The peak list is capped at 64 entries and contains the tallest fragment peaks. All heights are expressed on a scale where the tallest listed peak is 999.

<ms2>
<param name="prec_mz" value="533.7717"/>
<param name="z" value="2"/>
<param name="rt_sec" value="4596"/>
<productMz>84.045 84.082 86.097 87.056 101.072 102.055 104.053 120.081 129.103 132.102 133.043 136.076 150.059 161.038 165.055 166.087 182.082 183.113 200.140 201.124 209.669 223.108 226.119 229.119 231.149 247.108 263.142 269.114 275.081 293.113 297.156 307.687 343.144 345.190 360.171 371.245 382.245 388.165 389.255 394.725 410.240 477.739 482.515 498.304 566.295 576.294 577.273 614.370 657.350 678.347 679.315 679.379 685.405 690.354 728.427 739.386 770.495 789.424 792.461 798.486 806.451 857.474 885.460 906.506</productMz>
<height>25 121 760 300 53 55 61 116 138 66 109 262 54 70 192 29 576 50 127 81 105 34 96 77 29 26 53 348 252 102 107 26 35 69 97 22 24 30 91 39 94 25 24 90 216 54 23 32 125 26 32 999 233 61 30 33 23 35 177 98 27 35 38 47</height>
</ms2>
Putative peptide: GCNILRVEY
Certainty: almost certain
Other possibilities: nothing close
Modified residues: none
Elemental formula: C46H75N13O14S
Monoisotopic mass: 1065.5277 Da
Backbone bonds with an ion: 6 of 8
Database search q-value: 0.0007
Protein match: Thioredoxin-interacting protein (TXNIP, Q9H3M7)
Order not fixed by the main ion series: G1-C2, V7-E8
Annotation:
| m/z | ion |
|---|---|
| 84.045 | imm. E-H2O |
| 86.097 | imm. L/I |
| 87.056 | imm. N |
| 102.055 | imm. E |
| 133.043 | a(2) |
| 136.076 | imm. Y |
| 161.038 | b(2) |
| 182.082 | y(1) |
| 201.124 | VE-CO internal |
| 229.119 | VE internal |
| 275.081 | b(3) |
| 293.113 | y(2)-H2O |
| 360.171 | a(4) |
| 388.165 | b(4) |
| 498.304 | LRVE internal |
| 566.295 | y(4) |
| 657.350 | b(6) |
| 679.379 | y(5) |
| 739.386 | b(7)-NH3 |
| 792.461 | y(6) |
| 885.460 | b(8) |
| 906.506 | y(7) |

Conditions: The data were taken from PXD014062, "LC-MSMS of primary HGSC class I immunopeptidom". Species sampled: Homo sapiens. Sample conditions: material: ovarian tumor tissue; clinical group: high-grade serous ovarian carcinoma; extract: MHC class I immunoprecipitated peptides (W6/32). The analysis was done without digesting the sample with a protease. For these measurements the instrument was Q Exactive HF.